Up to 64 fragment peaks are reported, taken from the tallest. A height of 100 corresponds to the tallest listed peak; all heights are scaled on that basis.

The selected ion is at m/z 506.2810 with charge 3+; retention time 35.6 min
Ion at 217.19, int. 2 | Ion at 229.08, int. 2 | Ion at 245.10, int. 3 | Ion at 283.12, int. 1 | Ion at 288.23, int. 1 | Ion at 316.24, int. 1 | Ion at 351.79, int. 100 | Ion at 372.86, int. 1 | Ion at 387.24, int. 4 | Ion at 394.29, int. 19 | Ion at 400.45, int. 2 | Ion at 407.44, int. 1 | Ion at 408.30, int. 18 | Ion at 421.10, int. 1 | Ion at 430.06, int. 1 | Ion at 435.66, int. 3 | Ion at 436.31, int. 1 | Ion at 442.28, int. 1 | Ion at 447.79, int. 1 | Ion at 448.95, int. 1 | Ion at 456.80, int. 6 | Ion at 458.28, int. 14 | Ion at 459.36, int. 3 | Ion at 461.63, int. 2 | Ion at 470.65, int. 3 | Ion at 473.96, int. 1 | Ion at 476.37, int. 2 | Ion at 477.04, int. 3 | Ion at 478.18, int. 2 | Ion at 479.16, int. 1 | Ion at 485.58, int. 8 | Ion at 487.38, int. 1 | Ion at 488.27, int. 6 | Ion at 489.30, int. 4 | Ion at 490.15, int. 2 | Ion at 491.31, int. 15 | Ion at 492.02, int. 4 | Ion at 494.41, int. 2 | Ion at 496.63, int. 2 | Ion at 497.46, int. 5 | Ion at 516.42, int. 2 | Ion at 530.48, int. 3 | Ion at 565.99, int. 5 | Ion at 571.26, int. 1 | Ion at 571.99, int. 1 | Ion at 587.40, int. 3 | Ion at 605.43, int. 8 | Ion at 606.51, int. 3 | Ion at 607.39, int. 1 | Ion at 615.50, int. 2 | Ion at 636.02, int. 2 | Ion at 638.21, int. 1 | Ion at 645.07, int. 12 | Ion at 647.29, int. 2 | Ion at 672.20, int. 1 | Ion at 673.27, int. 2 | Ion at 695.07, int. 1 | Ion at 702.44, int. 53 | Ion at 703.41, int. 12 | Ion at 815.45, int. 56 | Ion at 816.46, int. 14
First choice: IDFRDPAPFAVLR
How sure: firm
Mass error: +0.9 ppm; Matched intensity: 68%; Cleavages seen: 6 of 12; Order not fixed by the main ion series: I1-D2, F3-D5, P6-A7, V11-R13
Annotation:
m/z 351.79: y6^2
m/z 408.30: b7^2
m/z 456.80: b8^2
m/z 458.28: y4
m/z 459.36: y4 13C
m/z 530.48: b9^2
m/z 565.99: b10^2
m/z 587.40: y5-18
m/z 605.43: y5
m/z 606.51: y5 13C
m/z 645.07: y11^2
m/z 647.29: b5
m/z 702.44: y6 or y12^2
m/z 815.45: b7
m/z 816.46: b7 13C

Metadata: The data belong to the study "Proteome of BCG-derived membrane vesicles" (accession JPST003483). The sample under study is from Mycobacterium tuberculosis variant bovis BCG. Digestion: trypsin. Acquired on LTQ Orbitrap Velos Pro. Fragment m/z values are accurate only to about 0.5.